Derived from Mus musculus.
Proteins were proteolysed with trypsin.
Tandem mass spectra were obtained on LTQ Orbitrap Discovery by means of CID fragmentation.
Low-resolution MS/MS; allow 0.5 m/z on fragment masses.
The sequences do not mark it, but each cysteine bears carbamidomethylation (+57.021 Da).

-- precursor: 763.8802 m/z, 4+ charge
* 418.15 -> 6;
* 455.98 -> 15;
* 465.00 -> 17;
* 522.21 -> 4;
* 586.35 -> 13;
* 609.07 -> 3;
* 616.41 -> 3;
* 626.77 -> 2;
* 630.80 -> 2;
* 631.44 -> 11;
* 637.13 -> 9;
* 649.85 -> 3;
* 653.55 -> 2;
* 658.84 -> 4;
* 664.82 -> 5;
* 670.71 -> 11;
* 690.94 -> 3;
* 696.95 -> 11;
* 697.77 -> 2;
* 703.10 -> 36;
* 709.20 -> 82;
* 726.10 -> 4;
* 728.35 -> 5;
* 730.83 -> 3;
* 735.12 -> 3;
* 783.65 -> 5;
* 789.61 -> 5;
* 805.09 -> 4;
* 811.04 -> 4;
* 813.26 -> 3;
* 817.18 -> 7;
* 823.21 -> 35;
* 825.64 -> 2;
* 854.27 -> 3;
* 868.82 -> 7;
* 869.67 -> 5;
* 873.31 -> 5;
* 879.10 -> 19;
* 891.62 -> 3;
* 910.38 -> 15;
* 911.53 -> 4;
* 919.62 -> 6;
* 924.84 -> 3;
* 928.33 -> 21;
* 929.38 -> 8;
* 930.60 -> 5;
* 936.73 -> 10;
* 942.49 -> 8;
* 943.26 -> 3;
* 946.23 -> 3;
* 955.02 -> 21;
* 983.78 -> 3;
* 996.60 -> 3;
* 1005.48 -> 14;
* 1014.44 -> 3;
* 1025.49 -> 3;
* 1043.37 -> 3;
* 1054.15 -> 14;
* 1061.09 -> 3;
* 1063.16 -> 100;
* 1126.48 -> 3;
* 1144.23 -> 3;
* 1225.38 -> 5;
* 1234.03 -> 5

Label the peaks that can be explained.
418.15 y4; 586.35 y6 +PA; 928.33 y10; 465.00 y10^2; 1043.37 y11 +D; 868.82 b16^2; 919.62 b17^2 +T; 955.02 b18^2 +A; 637.13 b18^3; 1005.48 b19^2 +T; 670.71 b19^3; 1063.16 b20^2 +D; 709.20 b20^3; 1234.03 b24^2; 823.21 b24^3; 879.10 b26^3 +PA; 1025.49 y11-H2O; 1126.48 y12-H2O; 1054.15 b20-H2O^2; 703.10 b20-H2O^3; 910.38 y10-H2O or b17-H2O^2; 936.73 y28-H2O^3 or y28-NH3^3; 929.38 y10 M+1

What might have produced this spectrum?
1) NLVSHTHSSTSTKDLQTATDPSGTPAPSSK (confident, 99%)

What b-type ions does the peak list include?
b16, b17, b18, b19, b20, b24 and b26.

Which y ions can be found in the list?
y4, y6, y10 and y11.